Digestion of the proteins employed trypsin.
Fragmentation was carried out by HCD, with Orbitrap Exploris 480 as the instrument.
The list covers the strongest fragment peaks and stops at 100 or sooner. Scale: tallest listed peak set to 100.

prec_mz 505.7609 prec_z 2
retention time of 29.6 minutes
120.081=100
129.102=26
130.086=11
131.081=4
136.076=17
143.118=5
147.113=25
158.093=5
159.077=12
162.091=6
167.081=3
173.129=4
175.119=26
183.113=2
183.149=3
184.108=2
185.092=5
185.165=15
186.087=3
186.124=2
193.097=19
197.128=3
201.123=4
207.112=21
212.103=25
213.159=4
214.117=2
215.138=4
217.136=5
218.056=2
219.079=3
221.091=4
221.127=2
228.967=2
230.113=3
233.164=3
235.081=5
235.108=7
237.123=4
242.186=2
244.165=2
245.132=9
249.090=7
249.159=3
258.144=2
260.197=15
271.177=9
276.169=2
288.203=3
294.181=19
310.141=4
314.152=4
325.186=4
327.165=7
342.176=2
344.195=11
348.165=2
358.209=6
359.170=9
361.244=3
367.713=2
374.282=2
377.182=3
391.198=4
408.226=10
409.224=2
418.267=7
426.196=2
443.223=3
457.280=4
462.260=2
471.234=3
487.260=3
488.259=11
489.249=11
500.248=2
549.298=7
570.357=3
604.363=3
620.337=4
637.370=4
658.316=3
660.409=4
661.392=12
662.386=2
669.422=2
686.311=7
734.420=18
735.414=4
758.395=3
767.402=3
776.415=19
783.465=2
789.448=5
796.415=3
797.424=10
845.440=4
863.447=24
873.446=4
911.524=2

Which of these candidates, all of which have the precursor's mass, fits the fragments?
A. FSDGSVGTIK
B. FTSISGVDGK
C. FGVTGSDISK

It's A: FSDGSVGTIK. Ion types: b and y; matched: 9 for A, 2 for B and 4 for C.

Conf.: 0.99
Annotated peaks:
- imm(F), 120.081
- y1-H2O, 129.102
- y1-NH3, 130.086
- y1, 147.113
- a2, 207.112
- b2, 235.108
- y2-H2O, 242.186
- int. VGT, 258.144
- y2, 260.197
- y3, 361.244
- y4, 418.267
- y6, 604.363
- y7, 661.392
- y8-H2O, 758.395
- y8, 776.415
- y9-H2O, 845.440
- y9, 863.447